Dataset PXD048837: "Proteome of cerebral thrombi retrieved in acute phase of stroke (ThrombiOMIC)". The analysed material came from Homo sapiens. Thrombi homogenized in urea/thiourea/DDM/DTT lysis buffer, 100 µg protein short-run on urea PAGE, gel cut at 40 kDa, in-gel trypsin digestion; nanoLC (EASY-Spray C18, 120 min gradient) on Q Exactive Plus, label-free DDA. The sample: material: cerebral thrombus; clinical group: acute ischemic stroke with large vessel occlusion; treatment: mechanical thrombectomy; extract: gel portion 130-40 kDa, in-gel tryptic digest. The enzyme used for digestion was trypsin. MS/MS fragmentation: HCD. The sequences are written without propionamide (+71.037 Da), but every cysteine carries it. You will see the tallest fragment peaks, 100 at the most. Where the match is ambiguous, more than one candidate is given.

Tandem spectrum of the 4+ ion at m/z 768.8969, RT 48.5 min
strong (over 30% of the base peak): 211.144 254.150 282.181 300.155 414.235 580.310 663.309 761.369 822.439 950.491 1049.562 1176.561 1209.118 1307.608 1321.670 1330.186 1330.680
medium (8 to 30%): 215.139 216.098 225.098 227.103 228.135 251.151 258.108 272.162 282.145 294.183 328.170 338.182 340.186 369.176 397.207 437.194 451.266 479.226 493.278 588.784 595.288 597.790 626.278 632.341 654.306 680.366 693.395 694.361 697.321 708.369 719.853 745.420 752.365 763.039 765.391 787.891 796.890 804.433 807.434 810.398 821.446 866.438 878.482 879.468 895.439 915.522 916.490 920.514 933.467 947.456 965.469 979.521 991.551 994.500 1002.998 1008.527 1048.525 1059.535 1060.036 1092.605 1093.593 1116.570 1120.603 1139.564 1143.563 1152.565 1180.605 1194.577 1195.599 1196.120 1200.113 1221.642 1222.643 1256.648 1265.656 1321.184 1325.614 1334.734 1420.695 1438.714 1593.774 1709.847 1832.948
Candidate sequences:
  EGISQEALHTQMLTAVQEISHLIEPLAN, good, 90%
Bond coverage: 10 of 27
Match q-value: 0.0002
Protein: Talin-1 (TLN1, Q9Y490)
Position in protein: 1691-1718
Order not fixed by the main ion series: E1-I3, S4-H9, T10-Q11, T14-V16, Q17-H21, P25-N28
Identified fragments: 272.16 -> a3, 282.15 -> b3-H2O, 282.18 -> int. PLA, 300.16 -> b3, 338.18 -> int. ISH, 340.19 -> int. IEP, 369.18 -> b4-H2O, 397.21 -> y4-NH3, 414.24 -> y4, 451.27 -> int. ISHL, 493.28 -> int. HLIE, 588.78 -> b11-H2O²⁺, 597.79 -> b11²⁺, 626.28 -> b6-H2O, 654.31 -> b12-H2O²⁺, 663.31 -> b12²⁺, 697.32 -> b7-H2O, 719.85 -> b13²⁺, 761.37 -> b14-H2O²⁺, 796.89 -> b15-H2O²⁺, 810.40 -> b8-H2O, 947.46 -> b9-H2O, 965.47 -> b9, 1143.56 -> b21-H2O²⁺, 1152.57 -> b21²⁺, 1176.56 -> b11-H2O, 1194.58 -> b11, 1200.11 -> b22-H2O²⁺, 1209.12 -> b22²⁺, 1256.65 -> b23-H2O²⁺, 1265.66 -> b23²⁺, 1307.61 -> b12-H2O, 1321.18 -> b24-H2O²⁺, 1321.67 -> b24-NH3²⁺, 1325.61 -> b12, 1330.19 -> b24²⁺, 1330.68 -> b24²⁺ M+1, 1420.70 -> b13-H2O, 1438.71 -> b13, 1593.77 -> b15-NH3, 1709.85 -> b16